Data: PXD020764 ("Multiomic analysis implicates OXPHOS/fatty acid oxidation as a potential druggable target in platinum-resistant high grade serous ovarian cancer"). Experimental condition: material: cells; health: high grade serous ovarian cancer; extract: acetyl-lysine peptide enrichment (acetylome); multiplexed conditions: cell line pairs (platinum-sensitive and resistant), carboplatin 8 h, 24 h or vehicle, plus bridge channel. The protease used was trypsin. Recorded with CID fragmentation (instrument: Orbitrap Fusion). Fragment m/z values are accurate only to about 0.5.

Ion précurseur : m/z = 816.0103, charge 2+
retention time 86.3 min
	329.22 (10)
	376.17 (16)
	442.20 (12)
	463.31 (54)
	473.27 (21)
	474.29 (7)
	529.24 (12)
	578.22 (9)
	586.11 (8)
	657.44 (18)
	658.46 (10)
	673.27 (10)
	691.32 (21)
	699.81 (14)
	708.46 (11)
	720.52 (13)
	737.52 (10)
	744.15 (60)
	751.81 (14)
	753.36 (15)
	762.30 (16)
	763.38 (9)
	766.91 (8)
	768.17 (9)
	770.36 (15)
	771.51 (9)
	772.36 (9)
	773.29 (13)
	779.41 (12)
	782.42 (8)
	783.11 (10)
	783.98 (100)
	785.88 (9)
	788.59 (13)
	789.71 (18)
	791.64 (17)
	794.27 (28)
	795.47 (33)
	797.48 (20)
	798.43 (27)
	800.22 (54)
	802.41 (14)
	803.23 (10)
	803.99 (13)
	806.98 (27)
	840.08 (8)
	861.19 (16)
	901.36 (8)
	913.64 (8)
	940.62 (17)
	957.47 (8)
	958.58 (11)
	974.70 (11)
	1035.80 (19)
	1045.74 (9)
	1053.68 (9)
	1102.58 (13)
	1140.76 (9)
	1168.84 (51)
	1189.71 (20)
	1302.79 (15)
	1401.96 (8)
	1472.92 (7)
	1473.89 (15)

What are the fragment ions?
{"y1 +K[TMT6plex]": 376.17, "y2 +S": 463.31, "y3 +D": 578.22, "y4 +L": 691.32, "y6 +LK[Acetyl]": 974.70, "y7 +A": 1045.74, "y8 +G": 1102.58, "y9 +S": 1189.71, "y10 +L": 1302.79, "b1 +[TMT6plex]-V": 329.22, "b2 +L": 442.20, "b3 +S": 529.24, "b5 +GA": 657.44, "b6 +L": 770.36, "b7 +K[Acetyl]": 940.62, "b8 +L": 1053.68, "b9 +D": 1168.84, "y6-17": 957.47, "b8-18": 1035.80, "p-18^2": 806.98, "b5 13C": 658.46, "b6 13C": 771.51}

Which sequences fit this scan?
[TMT6plex]-VLSGALK[Acetyl]LDSK[TMT6plex]
Probability correct: 99%

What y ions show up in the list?
y1, y2, y3, y4, y6, y7, y8, y9 and y10.

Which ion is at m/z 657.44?
The peak at m/z 657.44 comes from b5, that is, the first 5 residues (VLSGA), charge 1+.

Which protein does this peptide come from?
Ethylmalonyl-CoA decarboxylase (ECHDC1, Q9NTX5), residues 211 to 221.

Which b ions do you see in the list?
b1, b2, b3, b5, b6, b7, b8 and b9.